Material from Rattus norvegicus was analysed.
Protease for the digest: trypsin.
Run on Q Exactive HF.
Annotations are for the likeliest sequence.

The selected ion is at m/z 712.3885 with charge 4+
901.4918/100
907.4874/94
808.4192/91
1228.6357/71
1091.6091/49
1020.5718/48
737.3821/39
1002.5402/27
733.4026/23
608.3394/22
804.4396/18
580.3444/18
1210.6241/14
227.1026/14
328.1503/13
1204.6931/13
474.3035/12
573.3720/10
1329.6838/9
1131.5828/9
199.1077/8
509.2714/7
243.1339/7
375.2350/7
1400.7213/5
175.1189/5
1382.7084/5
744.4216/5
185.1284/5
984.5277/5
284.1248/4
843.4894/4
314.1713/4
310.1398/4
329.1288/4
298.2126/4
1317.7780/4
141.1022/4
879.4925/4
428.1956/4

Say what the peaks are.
{"y1 +R": 175.1189, "y3 +SL": 375.2350, "y4 +V": 474.3035, "y5 +V": 573.3720, "y6 +C[+57.0215]": 733.4026, "y7 +A": 804.4396, "y8 +P": 901.4918, "y9 +T": 1002.5402, "y10 +E": 1131.5828, "y11 +P": 1228.6357, "y12 +T": 1329.6838, "y13 +A": 1400.7213, "b2 +[+304.2071]-M[+15.9949]G": 509.2714, "b3 +V": 608.3394, "b4 +E": 737.3821, "b5 +A": 808.4192, "b6 +V": 907.4874, "b7 +L": 1020.5718, "b8 +A": 1091.6091, "b9 +L": 1204.6931, "b10 +L": 1317.7780, "y9-H2O": 984.5277, "y11-H2O": 1210.6241, "y13-H2O": 1382.7084, "b5-CH4SO": 744.4216, "b6-CH4SO": 843.4894, "a3": 580.3444, "a6": 879.4925, "int(LA)": 185.1284, "int(TP)": 199.1077, "int(PE)": 227.1026, "int(LE)": 243.1339, "int(LAL)": 298.2126, "int(TPE-H2O)": 310.1398, "int(LEA)": 314.1713, "int(TPE)": 328.1503, "int(PAC[+57.0215])": 329.1288, "int(PAC[+57.0215]V)": 428.1956}

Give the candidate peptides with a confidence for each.
[+304.2071]-M[+15.9949]GVEAVLALLEATPETPAC[+57.0215]VVSLR
Confidence in the match: near certain, 99%

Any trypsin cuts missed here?
Missed sites: 0.